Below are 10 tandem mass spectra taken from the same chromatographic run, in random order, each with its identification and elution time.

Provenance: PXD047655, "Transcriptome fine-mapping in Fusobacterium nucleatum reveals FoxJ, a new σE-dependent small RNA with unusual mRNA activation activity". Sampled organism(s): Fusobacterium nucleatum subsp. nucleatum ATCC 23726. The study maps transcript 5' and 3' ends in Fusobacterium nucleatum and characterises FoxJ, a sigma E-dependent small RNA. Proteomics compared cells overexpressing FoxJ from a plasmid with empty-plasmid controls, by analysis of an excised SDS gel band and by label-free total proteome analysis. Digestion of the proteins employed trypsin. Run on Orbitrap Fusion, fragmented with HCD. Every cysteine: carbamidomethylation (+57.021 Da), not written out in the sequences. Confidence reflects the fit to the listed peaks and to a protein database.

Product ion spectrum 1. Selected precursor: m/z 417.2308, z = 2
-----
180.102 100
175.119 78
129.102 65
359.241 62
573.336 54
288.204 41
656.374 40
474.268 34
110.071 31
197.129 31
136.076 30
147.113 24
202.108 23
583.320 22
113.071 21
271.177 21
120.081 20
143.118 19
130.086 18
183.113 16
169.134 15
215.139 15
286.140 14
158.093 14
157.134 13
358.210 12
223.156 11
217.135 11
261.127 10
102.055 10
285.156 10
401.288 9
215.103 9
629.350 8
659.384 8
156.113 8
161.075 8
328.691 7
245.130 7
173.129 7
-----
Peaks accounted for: y1 +R (175.12), y2 +I (288.20), y3 +A (359.24), y4 +D (474.27), y5 +V (573.34), b2 +LM(ox) (261.13), y1-NH3 (158.09), y2-NH3 (271.18), y6-CH4SO (656.37), b2-CH4SO (197.13), int VDA (286.14)
Peptide: LM(ox)VDAIR, probability 0.99
Elution time: 54.6 minutes

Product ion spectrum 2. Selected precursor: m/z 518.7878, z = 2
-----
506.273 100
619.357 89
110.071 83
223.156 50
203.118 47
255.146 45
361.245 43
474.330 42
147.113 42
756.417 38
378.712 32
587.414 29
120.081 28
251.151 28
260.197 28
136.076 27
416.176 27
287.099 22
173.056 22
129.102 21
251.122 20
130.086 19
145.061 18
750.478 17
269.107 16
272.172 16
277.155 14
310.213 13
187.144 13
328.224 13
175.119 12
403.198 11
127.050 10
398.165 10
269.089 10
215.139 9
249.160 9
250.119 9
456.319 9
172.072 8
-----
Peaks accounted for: y1 +K (147.11), y2 +I (260.20), y3 +T (361.25), y4 +L (474.33), y5 +L (587.41), y6 +Y (750.48), b2 +DG (173.06), b3 +N (287.10), y1-H2O (129.10), y1-NH3 (130.09), y4-H2O (456.32), b3-H2O (269.09), a2 (145.06), int LLT-H2O (310.21), int LLT (328.22), immonium Y (136.08)
Peptide: DGNYLLTIK, probability 0.99
Likely interfering peptide: FMHISFPR/2 at m/z 517.77, with y1 (175.12), y2 (272.17), b3 (416.18), y4 (506.27), y5 (619.36), y6 (756.42)
Elution time: 81.5 minutes

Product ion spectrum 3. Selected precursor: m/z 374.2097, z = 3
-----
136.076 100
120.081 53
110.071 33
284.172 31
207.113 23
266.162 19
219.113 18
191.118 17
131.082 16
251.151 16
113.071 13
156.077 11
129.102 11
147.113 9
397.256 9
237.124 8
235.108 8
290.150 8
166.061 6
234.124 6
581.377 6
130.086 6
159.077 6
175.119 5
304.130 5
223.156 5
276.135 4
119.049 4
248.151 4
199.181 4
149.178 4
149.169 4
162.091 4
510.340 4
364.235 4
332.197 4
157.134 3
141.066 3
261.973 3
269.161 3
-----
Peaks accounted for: y1 +K (147.11), y2 +H (284.17), y3 +I (397.26), y4 +I (510.34), y5 +A (581.38), b2 +GT (159.08), y1-H2O (129.10), y1-NH3 (130.09), y2-H2O (266.16), b2-H2O (141.07), b3-H2O (304.13), a2 (131.08), int AF-CO (191.12), int YA-CO (207.11), int AF (219.11), int IH-CO (223.16), int YA (235.11), int IH (251.15), int AFA (290.15), int FAI (332.20), int IIH (364.24), immonium H (110.07), immonium F (120.08), immonium Y (136.08)
Peptide: GTYAFAIIHK, probability 0.99
Elution time: 72.7 minutes

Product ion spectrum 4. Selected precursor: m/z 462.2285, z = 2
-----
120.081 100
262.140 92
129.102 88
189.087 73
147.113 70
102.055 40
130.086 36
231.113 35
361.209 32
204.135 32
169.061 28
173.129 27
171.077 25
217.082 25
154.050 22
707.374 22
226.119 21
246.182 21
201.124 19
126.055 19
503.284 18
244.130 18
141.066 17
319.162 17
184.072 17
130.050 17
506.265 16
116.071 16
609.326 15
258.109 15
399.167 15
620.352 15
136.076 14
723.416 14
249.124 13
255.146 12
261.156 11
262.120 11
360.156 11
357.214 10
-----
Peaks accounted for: y1 +K (147.11), y2 +V (246.18), y5 +GAE (503.28), y7 +GF (707.37), b2 +SE (217.08), y1-H2O (129.10), y1-NH3 (130.09), y3-H2O (357.21), a2 (189.09), int GAE (258.11), int GFG (262.12), immonium E (102.06), immonium F (120.08)
Peptide: SEGFGAEVK, probability 0.99
Elution time: 44.6 minutes

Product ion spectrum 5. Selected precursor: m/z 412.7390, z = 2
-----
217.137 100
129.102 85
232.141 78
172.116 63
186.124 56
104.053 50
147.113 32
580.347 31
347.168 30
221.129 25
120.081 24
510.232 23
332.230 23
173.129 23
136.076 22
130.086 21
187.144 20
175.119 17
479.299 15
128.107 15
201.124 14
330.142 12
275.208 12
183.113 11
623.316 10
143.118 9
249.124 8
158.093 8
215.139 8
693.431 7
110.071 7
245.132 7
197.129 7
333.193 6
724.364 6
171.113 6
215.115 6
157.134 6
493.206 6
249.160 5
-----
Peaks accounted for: y1 +K (147.11), y2 +K (275.21), y3 +G (332.23), y4 +F (479.30), y5 +T (580.35), y6 +I (693.43), b2 +MI (245.13), y1-H2O (129.10), y1-NH3 (130.09), a2 (217.14), int FGK (333.19), immonium M (104.05), immonium F (120.08)
Peptide: MITFGKK, probability 0.99
Likely interfering peptide: VTLYDGR/2 at m/z 412.22, with y1 (175.12), b2 (201.12), y2 (232.14), y3 (347.17), y4 (510.23), y5 (623.32), y6 (724.36)
Elution time: 45.3 minutes

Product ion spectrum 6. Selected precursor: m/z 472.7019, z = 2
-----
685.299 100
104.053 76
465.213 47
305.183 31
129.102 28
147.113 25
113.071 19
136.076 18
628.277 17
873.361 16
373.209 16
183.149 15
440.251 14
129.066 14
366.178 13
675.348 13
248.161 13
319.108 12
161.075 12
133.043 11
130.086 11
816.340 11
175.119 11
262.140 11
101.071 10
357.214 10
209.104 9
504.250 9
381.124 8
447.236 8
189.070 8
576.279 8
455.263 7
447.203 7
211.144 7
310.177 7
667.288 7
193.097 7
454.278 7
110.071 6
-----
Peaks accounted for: y1 +K (147.11), y2 +T (248.16), y3 +G (305.18), y4 +C (465.21), y5 +Y (628.28), y6 +G (685.30), y7 +M (816.34), y8 +G (873.36), b2 +AG (129.07), y1-H2O (129.10), y1-NH3 (130.09), y4-H2O (447.20), y6-H2O (667.29), a2 (101.07), int GM-CO (161.08), int GM (189.07), int CGT (319.11), int GYC (381.12), immonium M (104.05), immonium C(cam) (133.04), immonium Y (136.08)
Peptide: AGMGYCGTK, probability 0.99
Elution time: 33.6 minutes

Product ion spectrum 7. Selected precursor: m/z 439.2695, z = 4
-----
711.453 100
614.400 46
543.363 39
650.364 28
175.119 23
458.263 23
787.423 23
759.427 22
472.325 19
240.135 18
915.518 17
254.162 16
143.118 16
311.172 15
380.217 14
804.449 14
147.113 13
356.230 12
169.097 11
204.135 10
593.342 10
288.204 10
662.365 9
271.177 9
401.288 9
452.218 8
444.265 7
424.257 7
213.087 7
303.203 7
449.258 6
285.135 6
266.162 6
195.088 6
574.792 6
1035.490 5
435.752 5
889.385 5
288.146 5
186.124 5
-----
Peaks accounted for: y1 +R (175.12), y2 +L (288.20), y3 +I (401.29), y4 +A (472.33), y5 +A (543.36), y6 +A (614.40), y7 +P (711.45), y7²⁺ (356.23), b8 (915.52), b8²⁺ (458.26), y2-NH3 (271.18), b8-H2O²⁺ (449.26), int PA (169.10), int GH (195.09), int PAA (240.14), int PR (254.16), int HK (266.16), int PAAA (311.17), int PAAAI (424.26), int PRPIE (593.34), int PRPIEG (650.36), int PIEGHK (662.37)
Peptide: KPRPIEGHKPAAAILR, probability 0.99
Elution time: 37.9 minutes

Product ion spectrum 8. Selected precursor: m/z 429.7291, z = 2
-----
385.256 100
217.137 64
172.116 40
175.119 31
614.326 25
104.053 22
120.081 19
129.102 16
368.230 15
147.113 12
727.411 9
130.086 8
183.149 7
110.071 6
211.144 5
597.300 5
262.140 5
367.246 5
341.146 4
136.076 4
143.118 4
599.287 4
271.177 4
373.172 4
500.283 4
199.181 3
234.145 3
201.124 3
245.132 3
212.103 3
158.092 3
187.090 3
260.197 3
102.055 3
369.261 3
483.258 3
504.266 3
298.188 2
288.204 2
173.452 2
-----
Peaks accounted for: y1 +R (175.12), y2 +L (288.20), y3 +P (385.26), y4 +D (500.28), y5 +N (614.33), y6 +I (727.41), b2 +MI (245.13), y1-NH3 (158.09), y2-NH3 (271.18), y3-H2O (367.25), y3-NH3 (368.23), y4-NH3 (483.26), y5-NH3 (597.30), a2 (217.14), int PL-CO (183.15), int PL (211.14), immonium M (104.05)
Peptide: MINDPLR, probability 0.99
Elution time: 57.5 minutes

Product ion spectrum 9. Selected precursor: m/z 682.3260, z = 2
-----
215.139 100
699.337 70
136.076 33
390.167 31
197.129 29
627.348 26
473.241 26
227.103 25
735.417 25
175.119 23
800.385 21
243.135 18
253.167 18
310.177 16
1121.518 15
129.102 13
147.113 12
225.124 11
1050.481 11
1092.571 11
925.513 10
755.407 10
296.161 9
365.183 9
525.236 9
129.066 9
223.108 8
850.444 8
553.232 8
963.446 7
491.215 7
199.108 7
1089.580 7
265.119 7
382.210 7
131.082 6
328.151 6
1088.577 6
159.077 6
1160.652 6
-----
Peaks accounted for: y1 +K (147.11), y2 +Y (310.18), y3 +Y (473.24), y5 +PE (699.34), y6 +T (800.39), y7 +Y (963.45), y8 +S (1050.48), y9 +A (1121.52), b2 +EI (243.14), y1-H2O (129.10), b2-H2O (225.12), b3-H2O (296.16), a2 (215.14), int AS-CO (131.08), int AS (159.08), int TP (199.11), int PE (227.10), int YT (265.12), int TPE (328.15), int PEY (390.17), int YTPE (491.22), int PEYY (553.23), immonium Y (136.08)
Peptide: EIASYTPEYYK, probability 0.99
Likely interfering peptide: LRELDQVAYVR/2 at m/z 681.38, with y1 (175.12), b5 (627.35), y6 (735.42), b6 (755.41), y7 (850.44), b8 (925.51), b9 (1088.58), y9 (1092.57)
Elution time: 65.4 minutes

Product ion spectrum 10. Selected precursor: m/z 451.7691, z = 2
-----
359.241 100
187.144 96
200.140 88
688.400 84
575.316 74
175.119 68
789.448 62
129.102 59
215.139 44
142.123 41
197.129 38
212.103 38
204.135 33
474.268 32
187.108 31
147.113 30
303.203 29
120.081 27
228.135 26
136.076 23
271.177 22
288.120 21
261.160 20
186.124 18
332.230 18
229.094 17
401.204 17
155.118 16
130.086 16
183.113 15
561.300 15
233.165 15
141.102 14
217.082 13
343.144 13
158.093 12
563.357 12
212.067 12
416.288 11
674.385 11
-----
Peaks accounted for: y1 +R (175.12), y3 +AI (359.24), y4 +D (474.27), y5 +T (575.32), y6 +L (688.40), y7 +T (789.45), b2 +IT (215.14), y1-NH3 (158.09), y2-NH3 (271.18), b2-H2O (197.13), a2 (187.14), int TD (217.08), int TDA (288.12), int LTDA (401.20)
Peptide: ITLTDAIR, probability 0.99
Elution time: 71.0 minutes